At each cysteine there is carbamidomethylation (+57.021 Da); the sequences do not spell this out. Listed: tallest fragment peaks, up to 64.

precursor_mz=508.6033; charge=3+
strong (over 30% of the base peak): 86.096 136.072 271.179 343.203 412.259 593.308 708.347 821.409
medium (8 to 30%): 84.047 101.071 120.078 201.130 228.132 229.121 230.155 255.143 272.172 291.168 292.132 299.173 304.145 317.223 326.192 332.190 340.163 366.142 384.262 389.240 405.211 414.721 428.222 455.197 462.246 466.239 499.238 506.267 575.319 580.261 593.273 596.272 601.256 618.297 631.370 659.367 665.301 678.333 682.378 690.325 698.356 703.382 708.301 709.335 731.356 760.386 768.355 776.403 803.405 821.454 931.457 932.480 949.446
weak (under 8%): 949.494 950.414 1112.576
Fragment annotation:
m/z 272.172: y2+ +PR
m/z 343.203: y3+ +A
m/z 506.267: y4+ +Y
m/z 593.308: y5+ +S
m/z 821.409: y7+ +LD
m/z 698.356: y12++
m/z 299.173: b4+
m/z 412.259: b5+ +I
m/z 575.319: b6+ +Y
m/z 703.382: b7+ +Q
m/z 255.143: y2-NH3+
m/z 690.325: y6-H2O+
m/z 803.405: y7-H2O+
m/z 931.457: y8-H2O+
m/z 466.239: y8-H2O++
m/z 101.071: a2+
m/z 271.179: a4+
m/z 384.262: a5+
m/z 229.121: int LD
m/z 292.132: int YQ
m/z 405.211: int IYQ
m/z 86.096: imm. L/I
Proposed peptide: AGGLIYQLDSYAPR (very high)
Mods: none
Elemental formula: C69H106N18O21
Monoisotopic mass: 1522.7780 Da
Intensity explained: 49%
Source protein: Trafficking protein particle complex subunit 4 (TRAPPC4, Q9Y296)
Precursor neutral mass: 1522.788 Da

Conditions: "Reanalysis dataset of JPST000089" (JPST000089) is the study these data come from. The sample comes from Homo sapiens. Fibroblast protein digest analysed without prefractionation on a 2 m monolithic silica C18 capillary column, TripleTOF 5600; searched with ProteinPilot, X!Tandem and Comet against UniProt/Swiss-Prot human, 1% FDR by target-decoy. Sample conditions: strain: TIG-120; material: dermal fibroblast cells. Enzyme: trypsin. The mass spectrometer was TripleTOF 5600.